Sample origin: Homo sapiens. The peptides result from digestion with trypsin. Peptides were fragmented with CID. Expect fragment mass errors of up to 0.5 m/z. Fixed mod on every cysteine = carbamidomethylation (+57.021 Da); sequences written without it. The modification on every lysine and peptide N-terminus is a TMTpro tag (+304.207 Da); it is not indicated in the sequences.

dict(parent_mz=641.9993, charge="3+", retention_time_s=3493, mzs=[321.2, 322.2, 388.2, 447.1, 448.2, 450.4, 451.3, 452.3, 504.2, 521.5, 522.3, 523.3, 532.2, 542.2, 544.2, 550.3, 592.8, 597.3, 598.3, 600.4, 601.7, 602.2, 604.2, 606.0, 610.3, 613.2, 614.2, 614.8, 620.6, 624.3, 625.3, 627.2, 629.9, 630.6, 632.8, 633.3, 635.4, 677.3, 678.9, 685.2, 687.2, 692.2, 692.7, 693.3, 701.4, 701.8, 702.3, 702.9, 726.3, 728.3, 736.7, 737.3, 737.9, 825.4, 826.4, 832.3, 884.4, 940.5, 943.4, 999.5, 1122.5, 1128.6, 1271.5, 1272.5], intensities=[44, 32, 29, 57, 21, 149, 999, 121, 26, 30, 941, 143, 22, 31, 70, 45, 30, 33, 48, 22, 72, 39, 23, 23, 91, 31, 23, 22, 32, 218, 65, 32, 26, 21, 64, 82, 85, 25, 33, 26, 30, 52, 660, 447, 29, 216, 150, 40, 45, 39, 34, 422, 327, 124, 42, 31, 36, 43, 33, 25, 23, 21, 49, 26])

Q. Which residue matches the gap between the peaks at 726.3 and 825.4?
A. They sit 99.1 apart, and that matches valine (V) (residue mass 99.1).

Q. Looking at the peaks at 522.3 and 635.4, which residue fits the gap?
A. Observed 113.1, residue mass 113.1, matched to leucine or isoleucine (L/I).

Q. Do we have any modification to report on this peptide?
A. Yes. What should be reported: oxidation on M6.

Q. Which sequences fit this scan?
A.
#1 YEEVDM(+15.99)DSLAK	0.99

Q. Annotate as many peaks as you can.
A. y1 451.3 | y2 522.3 | y3 635.4 | y7++ 550.3 | b2 597.3 | b3 726.3 | b4 825.4 | b5 940.5 | b6++ 544.2 | b7++ 601.7 | b9++ 701.8 | b10++ 737.3 | b8-H2O 1271.5 | b9-H2O++ 692.7 | y1 M+1 452.3 | y2 M+1 523.3 | b4 M+1 826.4 | b8-H2O M+1 1272.5

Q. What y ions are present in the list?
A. y1, y2, y3 and y7.

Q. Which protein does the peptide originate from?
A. 5-taurinomethyluridine-[tRNA] synthase subunit MTO1, mitochondrial (MTO1, Q9Y2Z2), residues 578 to 588.